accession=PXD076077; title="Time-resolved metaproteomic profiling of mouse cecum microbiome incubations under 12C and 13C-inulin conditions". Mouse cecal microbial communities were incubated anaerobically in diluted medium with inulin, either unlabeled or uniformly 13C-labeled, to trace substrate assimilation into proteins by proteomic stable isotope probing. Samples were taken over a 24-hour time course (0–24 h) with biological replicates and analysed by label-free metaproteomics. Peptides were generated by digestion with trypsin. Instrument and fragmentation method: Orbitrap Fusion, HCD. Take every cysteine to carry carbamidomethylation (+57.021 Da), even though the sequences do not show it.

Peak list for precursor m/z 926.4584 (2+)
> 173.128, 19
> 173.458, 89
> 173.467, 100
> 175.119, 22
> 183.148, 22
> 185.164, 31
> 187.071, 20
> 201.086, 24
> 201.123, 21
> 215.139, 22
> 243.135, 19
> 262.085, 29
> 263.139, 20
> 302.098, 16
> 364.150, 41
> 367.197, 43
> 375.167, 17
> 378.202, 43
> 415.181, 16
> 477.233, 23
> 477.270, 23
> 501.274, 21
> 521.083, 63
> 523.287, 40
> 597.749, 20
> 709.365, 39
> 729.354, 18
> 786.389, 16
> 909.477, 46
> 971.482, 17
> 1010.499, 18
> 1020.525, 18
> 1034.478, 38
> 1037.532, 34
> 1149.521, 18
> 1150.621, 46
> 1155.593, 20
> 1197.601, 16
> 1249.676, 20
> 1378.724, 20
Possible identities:
1. ATDGEEVIQTVWGVGYK	high
Modifications: none; Molecular formula: C83H126N20O28; Monoisotopic mass: 1850.9050 Da; Mass error: -1.5 ppm; Intensity explained: 28%; Bonds covered: 8 of 16; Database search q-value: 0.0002
Peak labels: 367.197 y3 +GYK | 523.287 y5 +GV | 709.365 y6 +W | 909.477 y8 +TV | 1037.532 y9 +Q | 1150.621 y10 +I | 1249.676 y11 +V | 1378.724 y12 +E | 1020.525 y9-17 | 302.098 DGE internal | 415.181 GEEV internal